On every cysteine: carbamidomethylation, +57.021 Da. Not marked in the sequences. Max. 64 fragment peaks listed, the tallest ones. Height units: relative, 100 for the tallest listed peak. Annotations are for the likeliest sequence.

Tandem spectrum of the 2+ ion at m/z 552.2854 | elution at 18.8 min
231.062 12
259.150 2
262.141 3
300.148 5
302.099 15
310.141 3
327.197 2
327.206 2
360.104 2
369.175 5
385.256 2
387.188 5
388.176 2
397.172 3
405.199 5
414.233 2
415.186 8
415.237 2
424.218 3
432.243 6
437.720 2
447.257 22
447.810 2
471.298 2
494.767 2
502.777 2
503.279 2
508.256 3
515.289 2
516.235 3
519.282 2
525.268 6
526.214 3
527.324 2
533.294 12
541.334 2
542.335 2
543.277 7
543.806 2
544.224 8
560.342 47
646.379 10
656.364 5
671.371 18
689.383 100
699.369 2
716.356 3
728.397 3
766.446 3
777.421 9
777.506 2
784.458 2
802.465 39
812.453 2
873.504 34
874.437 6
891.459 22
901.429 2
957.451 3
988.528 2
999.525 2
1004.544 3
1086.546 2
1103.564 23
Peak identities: 689.383 (y6), 560.342 (y5), 802.465 (y7), 873.504 (y8), 1103.564 (prec), 447.257 (y4), 671.371 (y6-H2O), 302.099 (b3), 231.062 (b2), 544.224 (b5), 415.186 (b4), 543.277 (prec-H2O++), 387.188 (a4), 526.214 (b5-H2O), 262.141 (y2), 397.172 (b4-H2O), 957.451 (b9), 784.458 (y7-H2O), 542.335 (y5-H2O), 494.767 (y9++), 414.233 (internal LGKD), 988.528 (y9)
Likeliest peptide: DDAIELGKDK, probability 99%
Formula: C46H78N12O19 | Error: +5.1 ppm | Matched intensity: 69% | Backbone bonds with an ion: 8 of 9 | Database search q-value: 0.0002 | Residues the ladder does not order: G7-K8

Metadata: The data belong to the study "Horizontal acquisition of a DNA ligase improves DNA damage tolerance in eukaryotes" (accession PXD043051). Species: Adineta vaga. Sample details: material: whole animal soluble protein extract. The proteins underwent trypsin digestion. The peptides were measured on timsTOF Pro.